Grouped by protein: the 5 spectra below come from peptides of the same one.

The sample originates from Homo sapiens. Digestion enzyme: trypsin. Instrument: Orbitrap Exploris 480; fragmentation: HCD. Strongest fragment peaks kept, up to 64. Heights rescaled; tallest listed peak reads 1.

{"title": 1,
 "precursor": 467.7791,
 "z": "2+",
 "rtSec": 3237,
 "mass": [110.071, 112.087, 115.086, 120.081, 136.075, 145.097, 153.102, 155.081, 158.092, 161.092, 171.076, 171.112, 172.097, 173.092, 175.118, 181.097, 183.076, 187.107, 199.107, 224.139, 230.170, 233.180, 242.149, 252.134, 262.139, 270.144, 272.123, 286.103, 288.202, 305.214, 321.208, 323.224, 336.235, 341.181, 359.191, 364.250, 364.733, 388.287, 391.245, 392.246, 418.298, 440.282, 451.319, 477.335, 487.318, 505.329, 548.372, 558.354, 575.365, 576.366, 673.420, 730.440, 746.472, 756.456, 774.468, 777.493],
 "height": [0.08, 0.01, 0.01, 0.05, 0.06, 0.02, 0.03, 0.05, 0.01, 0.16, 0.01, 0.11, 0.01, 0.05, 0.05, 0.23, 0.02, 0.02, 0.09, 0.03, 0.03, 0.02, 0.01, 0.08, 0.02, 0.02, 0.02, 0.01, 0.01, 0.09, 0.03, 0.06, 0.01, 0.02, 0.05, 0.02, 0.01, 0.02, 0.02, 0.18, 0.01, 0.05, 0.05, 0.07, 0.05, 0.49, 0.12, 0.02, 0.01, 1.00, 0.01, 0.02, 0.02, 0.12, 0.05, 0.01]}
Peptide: [+304.2071]-SLAPTAA, 0.95
Peak assignments: [(145.10, "TA-CO internal"), (155.08, "TA-H2O internal"), (161.09, "y2+"), (171.11, "PT-CO internal"), (173.09, "TA internal"), (181.10, "PT-H2O internal"), (199.11, "PT internal"), (252.13, "APT-H2O internal"), (262.14, "y3+"), (270.14, "APT internal"), (305.21, "tag ion"), (341.18, "y4-H2O+"), (359.19, "y4+"), (364.25, "a1+"), (392.25, "b1+"), (477.34, "a2+"), (487.32, "b2-H2O+"), (505.33, "b2+"), (548.37, "a3+"), (558.35, "b3-H2O+"), (576.37, "b3+"), (673.42, "b4+"), (746.47, "a5+"), (756.46, "b5-H2O+"), (774.47, "b5+")]

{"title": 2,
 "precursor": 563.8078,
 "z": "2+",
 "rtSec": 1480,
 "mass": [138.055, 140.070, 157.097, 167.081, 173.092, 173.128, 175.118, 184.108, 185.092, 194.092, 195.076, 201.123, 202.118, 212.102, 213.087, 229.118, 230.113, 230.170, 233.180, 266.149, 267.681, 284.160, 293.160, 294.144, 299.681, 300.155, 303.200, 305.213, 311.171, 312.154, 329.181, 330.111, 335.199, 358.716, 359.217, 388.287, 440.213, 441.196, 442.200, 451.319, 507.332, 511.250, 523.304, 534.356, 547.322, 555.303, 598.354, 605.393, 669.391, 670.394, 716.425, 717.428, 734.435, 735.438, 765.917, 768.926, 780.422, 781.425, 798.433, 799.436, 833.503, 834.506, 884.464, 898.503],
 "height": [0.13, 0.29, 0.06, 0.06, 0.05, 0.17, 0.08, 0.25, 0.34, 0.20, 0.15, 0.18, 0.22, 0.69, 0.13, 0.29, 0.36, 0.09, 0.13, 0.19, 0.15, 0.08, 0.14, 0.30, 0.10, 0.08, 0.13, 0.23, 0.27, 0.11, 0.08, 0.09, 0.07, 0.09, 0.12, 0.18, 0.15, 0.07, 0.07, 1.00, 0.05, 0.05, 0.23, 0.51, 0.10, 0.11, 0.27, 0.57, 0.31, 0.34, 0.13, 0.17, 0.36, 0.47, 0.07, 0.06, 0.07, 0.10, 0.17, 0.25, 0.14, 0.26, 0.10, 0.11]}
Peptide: QTVEAM[+15.9949]K[+304.2071], 0.99
Peak assignments: [(202.12, "a2+"), (212.10, "b2-H2O+"), (213.09, "b2-NH3+"), (230.11, "b2+"), (300.16, "VEA internal"), (305.21, "tag ion"), (311.17, "b3-H2O+"), (312.15, "b3-NH3+"), (329.18, "b3+"), (440.21, "b4-H2O+"), (441.20, "b4-NH3+"), (451.32, "y1+"), (511.25, "b5-H2O+"), (534.36, "y2-CH4SO+"), (598.35, "y2+"), (605.39, "y3-CH4SO+"), (669.39, "y3+"), (734.44, "y4-CH4SO+"), (780.42, "y4-H2O+"), (798.43, "y4+"), (833.50, "y5-CH4SO+")]

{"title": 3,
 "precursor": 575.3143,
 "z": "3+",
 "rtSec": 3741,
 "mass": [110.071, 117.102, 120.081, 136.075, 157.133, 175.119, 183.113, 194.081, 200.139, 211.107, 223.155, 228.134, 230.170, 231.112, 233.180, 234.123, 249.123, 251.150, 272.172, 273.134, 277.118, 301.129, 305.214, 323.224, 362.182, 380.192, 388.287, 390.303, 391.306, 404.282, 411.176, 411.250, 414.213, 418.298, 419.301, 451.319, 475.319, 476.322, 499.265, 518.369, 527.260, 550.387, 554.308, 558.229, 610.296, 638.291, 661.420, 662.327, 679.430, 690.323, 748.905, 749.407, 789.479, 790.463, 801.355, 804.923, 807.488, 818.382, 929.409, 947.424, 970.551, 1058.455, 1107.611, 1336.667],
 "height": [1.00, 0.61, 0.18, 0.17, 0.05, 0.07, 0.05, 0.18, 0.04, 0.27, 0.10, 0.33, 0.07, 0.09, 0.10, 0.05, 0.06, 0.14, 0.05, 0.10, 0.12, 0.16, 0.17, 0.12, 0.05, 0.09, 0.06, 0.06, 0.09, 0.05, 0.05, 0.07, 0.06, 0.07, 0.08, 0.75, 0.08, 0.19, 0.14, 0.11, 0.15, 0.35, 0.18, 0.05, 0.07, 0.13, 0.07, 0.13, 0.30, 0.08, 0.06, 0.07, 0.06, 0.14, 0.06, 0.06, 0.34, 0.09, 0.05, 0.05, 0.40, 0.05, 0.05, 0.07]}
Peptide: VQFELHYQEVK[+304.2071], 0.99
Peak assignments: [(110.07, "immonium H"), (120.08, "immonium F"), (136.08, "immonium Y"), (200.14, "a2+"), (211.11, "b2-NH3+"), (223.16, "LH-CO internal"), (228.13, "b2+"), (249.12, "FE-CO internal"), (251.15, "LH internal"), (273.13, "HY-CO internal"), (277.12, "FE internal"), (301.13, "HY internal"), (305.21, "tag ion"), (362.18, "ELH-H2O internal"), (380.19, "ELH internal"), (414.21, "LHY internal"), (451.32, "y1+"), (527.26, "FELH internal"), (550.39, "y2+"), (554.31, "y6++"), (558.23, "HYQE internal"), (661.42, "y3-H2O+"), (679.43, "y3+"), (748.91, "y9++"), (749.41, "y9++ isotope"), (789.48, "y4-H2O+"), (790.46, "y4-NH3+"), (807.49, "y4+"), (970.55, "y5+"), (1107.61, "y6+")]

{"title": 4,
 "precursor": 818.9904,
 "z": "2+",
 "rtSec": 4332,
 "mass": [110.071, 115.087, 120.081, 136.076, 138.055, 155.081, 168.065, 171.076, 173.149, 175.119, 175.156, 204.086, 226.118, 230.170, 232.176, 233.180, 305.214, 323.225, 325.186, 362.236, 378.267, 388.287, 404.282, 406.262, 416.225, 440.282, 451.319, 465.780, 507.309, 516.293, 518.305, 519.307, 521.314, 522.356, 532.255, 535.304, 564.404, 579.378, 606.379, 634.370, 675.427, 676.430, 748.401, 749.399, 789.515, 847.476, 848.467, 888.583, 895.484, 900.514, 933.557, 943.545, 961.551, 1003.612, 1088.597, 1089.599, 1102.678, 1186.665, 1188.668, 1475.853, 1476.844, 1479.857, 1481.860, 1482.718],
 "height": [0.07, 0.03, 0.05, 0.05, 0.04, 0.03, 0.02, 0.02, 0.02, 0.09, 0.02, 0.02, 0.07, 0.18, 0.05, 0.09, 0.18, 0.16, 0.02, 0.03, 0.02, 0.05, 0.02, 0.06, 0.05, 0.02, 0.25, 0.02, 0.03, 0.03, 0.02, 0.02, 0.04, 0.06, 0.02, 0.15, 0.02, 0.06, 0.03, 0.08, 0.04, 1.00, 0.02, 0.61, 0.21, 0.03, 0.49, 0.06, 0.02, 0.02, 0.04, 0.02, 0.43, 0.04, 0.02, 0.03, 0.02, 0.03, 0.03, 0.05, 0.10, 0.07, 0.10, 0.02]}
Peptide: [+304.2071]-TEVN[+0.9840]VLPGAK[+304.2071], 0.99
Peak assignments: [(155.08, "PG internal"), (226.12, "PGA internal"), (305.21, "tag ion"), (378.27, "a1+"), (406.26, "b1+"), (451.32, "y1+"), (507.31, "a2+"), (522.36, "y2+"), (535.30, "b2+"), (579.38, "y3+"), (606.38, "a3+"), (634.37, "b3+"), (676.43, "y4+"), (749.40, "b4+"), (789.52, "y5+"), (848.47, "b5+"), (888.58, "y6+"), (933.56, "a6+"), (943.55, "b6-H2O+"), (961.55, "b6+"), (1003.61, "y7+"), (1102.68, "y8+"), (1186.67, "b9+")]

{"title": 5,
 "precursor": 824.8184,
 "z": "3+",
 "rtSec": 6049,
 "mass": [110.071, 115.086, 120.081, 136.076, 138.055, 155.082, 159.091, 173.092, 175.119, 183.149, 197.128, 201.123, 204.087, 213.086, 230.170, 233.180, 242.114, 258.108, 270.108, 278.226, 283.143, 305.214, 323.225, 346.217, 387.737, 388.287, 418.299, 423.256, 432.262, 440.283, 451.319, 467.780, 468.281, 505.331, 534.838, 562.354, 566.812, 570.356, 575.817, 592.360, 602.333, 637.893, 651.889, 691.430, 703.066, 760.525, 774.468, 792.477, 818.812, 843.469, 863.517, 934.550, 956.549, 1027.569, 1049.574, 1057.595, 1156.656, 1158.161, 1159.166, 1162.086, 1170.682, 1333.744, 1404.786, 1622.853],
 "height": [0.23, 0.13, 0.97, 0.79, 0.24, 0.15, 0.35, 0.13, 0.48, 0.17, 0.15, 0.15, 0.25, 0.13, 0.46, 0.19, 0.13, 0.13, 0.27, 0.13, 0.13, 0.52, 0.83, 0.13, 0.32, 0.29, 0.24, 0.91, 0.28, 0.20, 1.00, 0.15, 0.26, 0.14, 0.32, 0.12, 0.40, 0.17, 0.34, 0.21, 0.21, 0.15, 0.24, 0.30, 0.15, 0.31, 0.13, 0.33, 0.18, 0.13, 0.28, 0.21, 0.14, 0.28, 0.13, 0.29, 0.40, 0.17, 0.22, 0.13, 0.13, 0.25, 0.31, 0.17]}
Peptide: [+304.2071]-K[+304.2071]LW[+31.9898]AYLTINQLLAER, 0.90
Peak assignments: [(136.08, "immonium Y"), (159.09, "immonium W"), (175.12, "y1+"), (305.21, "tag ion"), (534.84, "b3++"), (570.36, "b4++"), (651.89, "b5++"), (818.81, "precursor-H2O+++"), (843.47, "y7+"), (863.52, "b9-H2O++"), (956.55, "y8+"), (1057.60, "y9+"), (1170.68, "y10+"), (1333.74, "y11+"), (1404.79, "y12+"), (1622.85, "y13+")]

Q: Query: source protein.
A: Inter-alpha-trypsin inhibitor heavy chain H2 (ITIH2, P19823).

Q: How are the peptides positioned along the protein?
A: TEVNVLPGAK (167-176), VQFELHYQEVK (177-187), QTVEAMK (328-334), KLWAYLTINQLLAER (582-596), SLAPTAA (597-603).

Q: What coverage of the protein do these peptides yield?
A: The sequence coverage is 50 of 946 residues, equal to 5%.